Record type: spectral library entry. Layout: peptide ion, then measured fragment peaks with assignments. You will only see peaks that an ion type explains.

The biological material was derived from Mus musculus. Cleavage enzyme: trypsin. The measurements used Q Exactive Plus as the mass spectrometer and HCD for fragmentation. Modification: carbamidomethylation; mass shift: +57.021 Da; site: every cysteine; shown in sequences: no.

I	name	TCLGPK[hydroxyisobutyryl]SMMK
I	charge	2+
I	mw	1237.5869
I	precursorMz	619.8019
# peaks
104.053 : 10 [immonium M]
129.102 : 21 [y1-H2O]
130.086 : 11 [y1-NH3]
133.043 : 8 [immonium C(cam)]
147.113 : 20 [y1]
234.090 : 21 [a2]
262.086 : 89 [b2]
278.154 : 14 [y2]
369.214 : 22 [int. GPK[hydroxyisobutyryl]]
399.226 : 10 [int. PK[hydroxyisobutyryl]S]
404.210 : 16 [y6 2+]
409.192 : 8 [y3]
456.248 : 10 [int. GPK[hydroxyisobutyryl]S]
496.227 : 39 [y4]
530.266 : 10 [int. PK[hydroxyisobutyryl]SM]
710.351 : 7 [y5]
807.411 : 41 [y6]
846.432 : 9 [y7-H2O]
864.437 : 100 [y7]
977.522 : 56 [y8]
1137.539 : 6 [y9]
Confidence: 90%

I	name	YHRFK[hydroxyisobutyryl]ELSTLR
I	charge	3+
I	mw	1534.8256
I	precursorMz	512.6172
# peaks
110.072 : 26 [immonium H]
120.081 : 37 [immonium F]
136.076 : 100 [immonium Y]
158.092 : 10 [y1-NH3]
173.129 : 18 [int. LS-CO]
175.119 : 45 [y1]
201.124 : 33 [int. LS]
229.118 : 12 [b3 2+]
271.176 : 10 [y2-NH3]
273.135 : 22 [a2]
301.130 : 24 [b2]
389.252 : 17 [y3]
409.720 : 14 [b5 2+]
457.233 : 8 [b3]
458.264 : 58 [y10 3+]
474.241 : 16 [b6 2+]
476.284 : 59 [y4]
506.943 : 11 [parent-NH3 3+]
589.369 : 43 [y5]
609.354 : 10 [y9-H2O 2+]
609.845 : 14 [y9-NH3 2+]
618.361 : 61 [y9 2+]
678.383 : 18 [y10-NH3 2+]
686.891 : 87 [y10 2+]
718.415 : 27 [y6]
919.475 : 9 [a6]
932.540 : 8 [y7]
947.472 : 11 [b6]
1079.620 : 8 [y8]
Confidence: 90%